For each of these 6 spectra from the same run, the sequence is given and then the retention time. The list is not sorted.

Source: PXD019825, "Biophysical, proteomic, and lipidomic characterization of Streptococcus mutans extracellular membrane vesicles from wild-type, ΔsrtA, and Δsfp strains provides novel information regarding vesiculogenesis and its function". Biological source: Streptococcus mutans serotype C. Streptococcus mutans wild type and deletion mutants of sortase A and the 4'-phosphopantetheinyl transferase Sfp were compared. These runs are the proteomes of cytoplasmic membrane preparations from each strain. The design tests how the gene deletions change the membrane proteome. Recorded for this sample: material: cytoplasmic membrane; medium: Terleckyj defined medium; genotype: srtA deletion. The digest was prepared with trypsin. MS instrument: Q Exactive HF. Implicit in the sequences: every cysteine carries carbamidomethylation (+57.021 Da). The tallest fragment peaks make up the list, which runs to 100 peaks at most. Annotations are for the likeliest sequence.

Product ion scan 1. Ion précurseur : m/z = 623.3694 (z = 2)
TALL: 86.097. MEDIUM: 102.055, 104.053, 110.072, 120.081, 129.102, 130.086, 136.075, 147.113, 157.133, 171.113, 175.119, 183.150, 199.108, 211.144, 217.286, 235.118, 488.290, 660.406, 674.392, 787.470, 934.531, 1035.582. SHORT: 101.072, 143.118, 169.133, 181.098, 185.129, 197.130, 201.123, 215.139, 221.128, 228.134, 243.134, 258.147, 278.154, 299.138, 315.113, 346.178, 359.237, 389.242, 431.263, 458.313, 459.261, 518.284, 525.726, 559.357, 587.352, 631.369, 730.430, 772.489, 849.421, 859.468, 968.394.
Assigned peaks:
| m/z | ion |
|---|---|
| 147.113 | y1 |
| 278.154 | y2 |
| 488.290 | y4 |
| 587.352 | y5 |
| 674.392 | y6 |
| 787.470 | y7 |
| 934.531 | y8 |
| 1035.582 | y9 |
| 211.144 | b2 |
| 459.261 | b4 |
| 129.102 | y1-H2O |
| 130.086 | y1-NH3 |
| 183.150 | a2 |
| 431.263 | a4 |
| 169.133 | internal-VP-CO |
| 171.113 | internal-PT-CO |
| 181.098 | internal-PT-H2O |
| 197.130 | internal-VP |
| 199.108 | internal-PT |
| 201.123 | internal-LS |
| 346.178 | internal-PTF |
| 86.097 | imm. L/I |
| 104.053 | imm. M |
| 120.081 | imm. F |
Proposed sequence: IPTFLSVPLMK
Probability correct: 99%
Elution time: 99.7 minutes

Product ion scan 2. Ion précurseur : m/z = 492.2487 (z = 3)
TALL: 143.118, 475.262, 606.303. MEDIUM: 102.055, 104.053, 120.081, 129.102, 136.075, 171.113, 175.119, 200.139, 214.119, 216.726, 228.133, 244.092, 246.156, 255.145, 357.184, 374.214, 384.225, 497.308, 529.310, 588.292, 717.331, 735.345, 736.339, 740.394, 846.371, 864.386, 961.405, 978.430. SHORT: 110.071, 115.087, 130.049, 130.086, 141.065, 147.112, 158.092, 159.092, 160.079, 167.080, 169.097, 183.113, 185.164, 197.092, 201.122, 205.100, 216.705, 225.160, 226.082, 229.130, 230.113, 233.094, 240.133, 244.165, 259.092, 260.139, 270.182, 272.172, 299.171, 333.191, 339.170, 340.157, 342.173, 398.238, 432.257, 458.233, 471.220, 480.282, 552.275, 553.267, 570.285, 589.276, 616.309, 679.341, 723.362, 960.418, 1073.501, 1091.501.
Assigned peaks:
| m/z | ion |
|---|---|
| 175.119 | y1 |
| 246.156 | y2 |
| 374.214 | y3 |
| 475.262 | y4 |
| 606.303 | y5 |
| 735.345 | y6 |
| 864.386 | y7 |
| 978.430 | y8 |
| 171.113 | b2 |
| 270.182 | b3 |
| 384.225 | b4 |
| 497.308 | b5 |
| 740.394 | b7 |
| 158.092 | y1-NH3 |
| 229.130 | y2-NH3 |
| 357.184 | y3-NH3 |
| 458.233 | y4-NH3 |
| 588.292 | y5-H2O |
| 589.276 | y5-NH3 |
| 717.331 | y6-H2O |
| 846.371 | y7-H2O |
| 960.418 | y8-H2O |
| 961.405 | y8-NH3 |
| 1073.501 | y9-H2O |
| 480.282 | b5-NH3 |
| 723.362 | b7-NH3 |
| 143.118 | a2 |
| 200.139 | internal-NL-CO |
| 205.100 | internal-MT-CO |
| 214.119 | internal-VN |
| 226.082 | internal-NE-H2O |
| 228.133 | internal-NL |
| 230.113 | internal-TQ |
| 233.094 | internal-MT |
| 244.092 | internal-NE |
| 259.092 | internal-EE |
| 471.220 | internal-NLNE |
| 102.055 | imm. E |
| 104.053 | imm. M |
Proposed sequence: AVVNLNEEMTQAR
Probability correct: 99%
Elution time: 51.0 minutes

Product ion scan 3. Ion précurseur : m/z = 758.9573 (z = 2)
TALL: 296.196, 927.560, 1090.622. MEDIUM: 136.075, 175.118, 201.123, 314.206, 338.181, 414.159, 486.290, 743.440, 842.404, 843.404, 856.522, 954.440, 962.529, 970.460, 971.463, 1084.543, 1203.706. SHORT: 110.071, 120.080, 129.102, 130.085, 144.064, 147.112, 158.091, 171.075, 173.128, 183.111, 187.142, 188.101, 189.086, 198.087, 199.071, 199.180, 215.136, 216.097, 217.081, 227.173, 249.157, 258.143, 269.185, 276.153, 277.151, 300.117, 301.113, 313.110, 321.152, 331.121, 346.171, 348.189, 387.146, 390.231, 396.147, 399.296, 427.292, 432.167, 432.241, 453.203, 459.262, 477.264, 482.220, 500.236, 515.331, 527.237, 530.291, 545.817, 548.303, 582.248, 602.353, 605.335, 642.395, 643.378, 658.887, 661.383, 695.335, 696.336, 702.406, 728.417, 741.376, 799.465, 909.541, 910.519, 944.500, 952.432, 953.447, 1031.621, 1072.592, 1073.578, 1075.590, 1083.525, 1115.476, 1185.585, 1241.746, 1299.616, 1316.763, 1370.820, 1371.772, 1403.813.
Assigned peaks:
| m/z | ion |
|---|---|
| 147.112 | y1 |
| 276.153 | y2 |
| 486.290 | y4 |
| 642.395 | y5 |
| 743.440 | y6 |
| 856.522 | y7 |
| 927.560 | y8 |
| 1090.622 | y9 |
| 545.817 | y9++ |
| 1203.706 | y10 |
| 602.353 | y10++ |
| 1403.813 | y12 |
| 702.406 | y12++ |
| 201.123 | b2 |
| 314.206 | b3 |
| 427.292 | b4 |
| 661.383 | b6 |
| 1031.621 | b9 |
| 1241.746 | b11 |
| 1370.820 | b12 |
| 129.102 | y1-H2O |
| 130.085 | y1-NH3 |
| 258.143 | y2-H2O |
| 909.541 | y8-H2O |
| 910.519 | y8-NH3 |
| 1073.578 | y9-NH3 |
| 183.111 | b2-H2O |
| 296.196 | b3-H2O |
| 643.378 | b6-H2O |
| 173.128 | a2 |
| 399.296 | a4 |
| 187.142 | internal-LT-CO |
| 199.180 | internal-LL-CO |
| 215.136 | internal-LT |
| 227.173 | internal-LL |
| 249.157 | internal-LY-CO |
| 277.151 | internal-LY |
| 348.189 | internal-LYA |
| 136.075 | imm. Y |
Proposed sequence: LSLLYALTRPLEK
Probability correct: 99%
Likely co-fragmented peptide: DTNTLQFIEDYR, charge 2, m/z 757.86; its peaks: y1 175.118, b2 217.081, y2 338.181, y4 582.248, y5 695.335, y6 842.404, y7 970.460
Elution time: 90.4 minutes

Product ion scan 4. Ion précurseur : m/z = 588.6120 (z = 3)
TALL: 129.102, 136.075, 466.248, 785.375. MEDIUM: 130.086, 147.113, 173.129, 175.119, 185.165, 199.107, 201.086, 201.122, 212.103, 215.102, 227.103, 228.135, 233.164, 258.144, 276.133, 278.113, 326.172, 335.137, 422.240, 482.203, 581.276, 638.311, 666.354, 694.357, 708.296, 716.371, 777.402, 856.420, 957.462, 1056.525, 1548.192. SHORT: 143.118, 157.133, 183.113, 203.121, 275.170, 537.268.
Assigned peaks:
| m/z | ion |
|---|---|
| 147.113 | y1 |
| 275.170 | y2 |
| 422.240 | y3 |
| 537.268 | y4 |
| 638.311 | y5 |
| 785.375 | y6 |
| 856.420 | y7 |
| 957.462 | y8 |
| 1056.525 | y9 |
| 482.203 | b4 |
| 708.296 | b6 |
| 129.102 | y1-H2O |
| 130.086 | y1-NH3 |
| 258.144 | y2-NH3 |
| 173.129 | internal-VT-CO |
| 183.113 | internal-VT-H2O |
| 199.107 | internal-PE-CO |
| 201.122 | internal-VT |
| 212.103 | internal-NP |
| 227.103 | internal-PE |
| 276.133 | internal-FQ |
| 278.113 | internal-YN |
| 326.172 | internal-PEV |
| 136.075 | imm. Y |
Proposed sequence: FGYNPEVTAFTDFQK
Probability correct: 99%
Elution time: 89.6 minutes

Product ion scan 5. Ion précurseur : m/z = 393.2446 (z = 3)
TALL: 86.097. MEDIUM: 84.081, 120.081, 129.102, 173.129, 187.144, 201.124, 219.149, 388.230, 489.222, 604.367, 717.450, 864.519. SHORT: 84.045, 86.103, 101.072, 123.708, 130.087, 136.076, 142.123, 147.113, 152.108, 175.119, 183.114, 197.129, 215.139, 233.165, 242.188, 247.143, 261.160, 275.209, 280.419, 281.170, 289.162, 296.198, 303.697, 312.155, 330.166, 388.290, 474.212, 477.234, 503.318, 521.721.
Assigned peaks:
| m/z | ion |
|---|---|
| 147.113 | y1 |
| 275.209 | y2 |
| 388.290 | y3 |
| 503.318 | y4 |
| 604.367 | y5 |
| 717.450 | y6 |
| 864.519 | y7 |
| 215.139 | b2 |
| 129.102 | y1-H2O |
| 130.087 | y1-NH3 |
| 197.129 | b2-H2O |
| 296.198 | b3-H2O |
| 187.144 | a2 |
| 173.129 | internal-TV-CO |
| 183.114 | internal-TV-H2O |
| 201.124 | internal-TV |
| 219.149 | internal-VF-CO |
| 233.165 | internal-FL-CO |
| 242.188 | internal-LK |
| 247.143 | internal-VF |
| 261.160 | internal-FL |
| 312.155 | internal-LTD-H2O |
| 330.166 | internal-LTD |
| 477.234 | internal-FLTD |
| 84.081 | imm. K-NH3 |
| 86.097 | imm. L/I |
| 120.081 | imm. F |
Proposed sequence: ITVFLTDLKK
Probability correct: 99%
Elution time: 56.4 minutes

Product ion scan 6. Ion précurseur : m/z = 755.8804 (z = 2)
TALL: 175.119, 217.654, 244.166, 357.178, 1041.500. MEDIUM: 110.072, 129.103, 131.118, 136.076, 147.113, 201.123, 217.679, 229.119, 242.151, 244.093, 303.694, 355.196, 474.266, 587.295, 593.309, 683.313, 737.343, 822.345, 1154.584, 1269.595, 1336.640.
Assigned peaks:
| m/z | ion |
|---|---|
| 147.113 | y1 |
| 244.166 | y2 |
| 587.295 | y5 |
| 1041.500 | y9 |
| 1154.584 | y10 |
| 229.119 | b2 |
| 357.178 | b3 |
| 129.103 | y1-H2O |
| 355.196 | y3-H2O |
| 737.343 | b6-NH3 |
| 201.123 | a2 |
| 242.151 | internal-QL |
| 244.093 | internal-DQ |
| 110.072 | imm. H |
Proposed sequence: IDQLM(+15.99)HAVDVEPK
Probability correct: 99%
Elution time: 67.1 minutes